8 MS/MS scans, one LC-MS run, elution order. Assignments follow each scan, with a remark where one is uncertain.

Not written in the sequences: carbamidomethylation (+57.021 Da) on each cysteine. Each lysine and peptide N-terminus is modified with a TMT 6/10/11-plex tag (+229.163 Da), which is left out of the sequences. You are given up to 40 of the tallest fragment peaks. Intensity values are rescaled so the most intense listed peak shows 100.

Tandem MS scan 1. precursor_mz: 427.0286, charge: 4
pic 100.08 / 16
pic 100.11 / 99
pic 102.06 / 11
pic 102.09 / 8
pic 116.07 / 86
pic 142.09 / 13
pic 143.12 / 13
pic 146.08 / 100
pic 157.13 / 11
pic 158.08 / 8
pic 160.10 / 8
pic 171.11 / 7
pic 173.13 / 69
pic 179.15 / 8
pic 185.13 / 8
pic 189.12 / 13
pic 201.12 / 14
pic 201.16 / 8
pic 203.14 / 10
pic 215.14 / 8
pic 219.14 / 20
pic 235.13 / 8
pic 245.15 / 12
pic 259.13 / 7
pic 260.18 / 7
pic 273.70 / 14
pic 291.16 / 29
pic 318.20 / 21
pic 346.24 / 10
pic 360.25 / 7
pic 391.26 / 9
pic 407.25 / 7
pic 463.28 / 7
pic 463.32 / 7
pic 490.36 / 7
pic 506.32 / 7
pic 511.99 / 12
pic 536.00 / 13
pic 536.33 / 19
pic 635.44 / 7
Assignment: unidentified

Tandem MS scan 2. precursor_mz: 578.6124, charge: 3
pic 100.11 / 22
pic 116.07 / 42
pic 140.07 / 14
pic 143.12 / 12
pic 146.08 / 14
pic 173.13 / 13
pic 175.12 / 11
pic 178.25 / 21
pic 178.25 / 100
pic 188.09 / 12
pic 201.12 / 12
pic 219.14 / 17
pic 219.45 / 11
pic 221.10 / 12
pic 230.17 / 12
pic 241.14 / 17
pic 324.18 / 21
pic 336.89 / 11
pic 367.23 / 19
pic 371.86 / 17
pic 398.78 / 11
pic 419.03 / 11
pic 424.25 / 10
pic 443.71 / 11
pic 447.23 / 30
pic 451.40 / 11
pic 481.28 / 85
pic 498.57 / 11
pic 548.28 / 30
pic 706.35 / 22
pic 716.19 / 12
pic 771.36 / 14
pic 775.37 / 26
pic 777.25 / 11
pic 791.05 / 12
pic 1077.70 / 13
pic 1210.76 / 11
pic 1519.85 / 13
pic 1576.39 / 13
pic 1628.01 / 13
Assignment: unknown

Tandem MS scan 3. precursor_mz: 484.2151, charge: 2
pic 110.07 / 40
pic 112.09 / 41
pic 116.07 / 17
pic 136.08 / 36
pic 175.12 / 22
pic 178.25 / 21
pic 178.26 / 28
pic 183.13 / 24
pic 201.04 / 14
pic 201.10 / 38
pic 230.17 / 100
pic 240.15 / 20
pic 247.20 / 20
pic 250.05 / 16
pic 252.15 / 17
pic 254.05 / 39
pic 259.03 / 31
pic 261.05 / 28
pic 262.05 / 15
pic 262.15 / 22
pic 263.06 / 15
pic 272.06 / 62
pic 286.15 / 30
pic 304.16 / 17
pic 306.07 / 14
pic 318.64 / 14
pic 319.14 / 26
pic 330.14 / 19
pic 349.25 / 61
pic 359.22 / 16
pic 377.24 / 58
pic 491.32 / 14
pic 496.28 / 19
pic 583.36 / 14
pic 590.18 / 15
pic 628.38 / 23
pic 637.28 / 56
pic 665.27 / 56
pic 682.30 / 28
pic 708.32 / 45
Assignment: unassigned

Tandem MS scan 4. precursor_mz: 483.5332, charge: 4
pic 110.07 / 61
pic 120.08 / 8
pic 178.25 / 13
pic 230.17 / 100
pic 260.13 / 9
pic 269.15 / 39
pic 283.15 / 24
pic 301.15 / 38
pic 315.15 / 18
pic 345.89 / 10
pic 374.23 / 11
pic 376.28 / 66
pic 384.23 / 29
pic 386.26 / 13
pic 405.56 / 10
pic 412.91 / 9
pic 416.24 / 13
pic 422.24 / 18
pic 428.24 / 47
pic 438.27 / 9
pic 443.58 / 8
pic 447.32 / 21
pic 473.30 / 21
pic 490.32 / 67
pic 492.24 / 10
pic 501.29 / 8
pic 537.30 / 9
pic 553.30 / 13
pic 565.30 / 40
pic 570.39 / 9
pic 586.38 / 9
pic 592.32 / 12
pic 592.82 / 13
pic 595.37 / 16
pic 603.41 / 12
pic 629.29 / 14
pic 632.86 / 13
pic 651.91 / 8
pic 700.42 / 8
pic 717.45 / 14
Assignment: M[Oxidation]DHLKDNLNK
Estimated confidence: 90%
Formula: C75[13C]12H146N19[15N]3O24S | Calculated mass: 1930.0915 Da | Cleavages seen: 7 of 9 | From protein: Protein O-D-mannosyltransferase (Dhaf_4667, B8FXR3) | Protein's organism: Desulfitobacterium hafniense | Order not shown by the fragments: M1-D2, K5-D6
Fragment matches: imm(H) = 110.07, intact tag = 230.17, b3++ = 315.15, y1 = 376.28, b6+++ = 405.56, b2-CH4SO = 428.24, b7+++ = 443.58, y2-NH3 = 473.30, y2 = 490.32, b2 = 492.24, b3-CH4SO = 565.30, y3-NH3 = 586.38, y6++ = 595.37, y3 = 603.41, b3 = 629.29, y7++ = 651.91, y4-NH3 = 700.42, y4 = 717.45

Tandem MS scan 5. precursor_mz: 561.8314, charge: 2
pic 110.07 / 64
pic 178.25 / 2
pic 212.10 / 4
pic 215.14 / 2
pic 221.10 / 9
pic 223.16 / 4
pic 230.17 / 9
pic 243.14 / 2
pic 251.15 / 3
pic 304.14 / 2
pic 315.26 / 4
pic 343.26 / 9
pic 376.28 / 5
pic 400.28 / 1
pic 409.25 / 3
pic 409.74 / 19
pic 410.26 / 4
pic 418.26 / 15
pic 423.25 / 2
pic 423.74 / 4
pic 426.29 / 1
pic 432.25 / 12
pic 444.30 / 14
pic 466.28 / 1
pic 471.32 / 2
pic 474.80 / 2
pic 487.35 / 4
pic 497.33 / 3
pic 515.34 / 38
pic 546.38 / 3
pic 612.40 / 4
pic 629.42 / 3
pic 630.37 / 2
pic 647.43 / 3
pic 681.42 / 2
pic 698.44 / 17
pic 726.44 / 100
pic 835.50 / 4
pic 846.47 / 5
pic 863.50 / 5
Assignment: unassigned

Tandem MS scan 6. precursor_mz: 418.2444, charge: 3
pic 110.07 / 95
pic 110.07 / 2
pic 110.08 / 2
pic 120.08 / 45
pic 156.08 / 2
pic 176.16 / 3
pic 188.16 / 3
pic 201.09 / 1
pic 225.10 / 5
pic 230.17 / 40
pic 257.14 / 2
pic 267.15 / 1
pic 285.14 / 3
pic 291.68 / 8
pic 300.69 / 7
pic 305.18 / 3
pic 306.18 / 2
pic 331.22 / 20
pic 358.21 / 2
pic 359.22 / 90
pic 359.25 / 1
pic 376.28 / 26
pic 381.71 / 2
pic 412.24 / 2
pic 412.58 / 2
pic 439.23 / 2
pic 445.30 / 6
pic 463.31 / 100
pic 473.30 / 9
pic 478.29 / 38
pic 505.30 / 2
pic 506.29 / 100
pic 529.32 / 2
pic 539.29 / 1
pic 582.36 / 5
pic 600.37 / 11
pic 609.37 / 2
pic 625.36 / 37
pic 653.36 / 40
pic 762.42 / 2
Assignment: EAGRM[Oxidation]SK
Estimated confidence: 65%
Fragment matches: intact tag = 230.17, a1 = 331.22, b1 = 359.22, y1-NH3 = 359.25, y1 = 376.28, y5++ = 412.24, b6++ = 439.23, y2-H2O = 445.30, y2 = 463.31

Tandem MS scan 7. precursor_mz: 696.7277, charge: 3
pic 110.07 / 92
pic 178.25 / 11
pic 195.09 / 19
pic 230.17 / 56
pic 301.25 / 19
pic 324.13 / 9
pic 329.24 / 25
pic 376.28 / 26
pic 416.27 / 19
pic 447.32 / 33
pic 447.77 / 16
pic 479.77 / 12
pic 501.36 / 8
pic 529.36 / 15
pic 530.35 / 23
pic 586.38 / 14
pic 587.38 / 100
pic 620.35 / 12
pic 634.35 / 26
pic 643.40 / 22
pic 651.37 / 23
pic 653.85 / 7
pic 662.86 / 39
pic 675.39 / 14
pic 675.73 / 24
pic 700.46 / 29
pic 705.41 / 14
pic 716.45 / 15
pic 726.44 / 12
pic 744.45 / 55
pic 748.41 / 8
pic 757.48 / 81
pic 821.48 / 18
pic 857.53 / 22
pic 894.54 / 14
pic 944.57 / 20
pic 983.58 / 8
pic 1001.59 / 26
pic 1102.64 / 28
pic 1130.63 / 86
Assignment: not identified

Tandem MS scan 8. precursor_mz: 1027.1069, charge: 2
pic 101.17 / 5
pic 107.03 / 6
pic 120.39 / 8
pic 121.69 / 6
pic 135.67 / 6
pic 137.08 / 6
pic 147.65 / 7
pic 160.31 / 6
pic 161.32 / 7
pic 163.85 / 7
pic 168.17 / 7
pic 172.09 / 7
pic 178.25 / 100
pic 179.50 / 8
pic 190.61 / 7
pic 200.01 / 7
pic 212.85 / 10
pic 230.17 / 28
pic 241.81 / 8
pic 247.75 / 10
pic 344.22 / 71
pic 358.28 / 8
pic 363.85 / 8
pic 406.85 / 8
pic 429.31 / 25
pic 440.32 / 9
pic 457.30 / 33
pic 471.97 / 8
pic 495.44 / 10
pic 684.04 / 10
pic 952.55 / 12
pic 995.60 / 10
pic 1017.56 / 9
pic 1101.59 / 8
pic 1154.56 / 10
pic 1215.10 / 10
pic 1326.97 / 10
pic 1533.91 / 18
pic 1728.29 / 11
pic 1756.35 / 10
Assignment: unknown

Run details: The sample under study is from Desulfitobacterium hafniense DCB-2. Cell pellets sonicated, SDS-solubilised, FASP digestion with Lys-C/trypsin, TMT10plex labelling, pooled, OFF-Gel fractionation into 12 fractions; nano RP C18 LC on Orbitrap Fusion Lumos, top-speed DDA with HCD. The sample: strain: DCB-2; material: cells; extract: OFF-Gel peptide fraction; fraction: 09. The protease here was trypsin. Note that the data were acquired on Orbitrap Fusion Lumos with HCD fragmentation.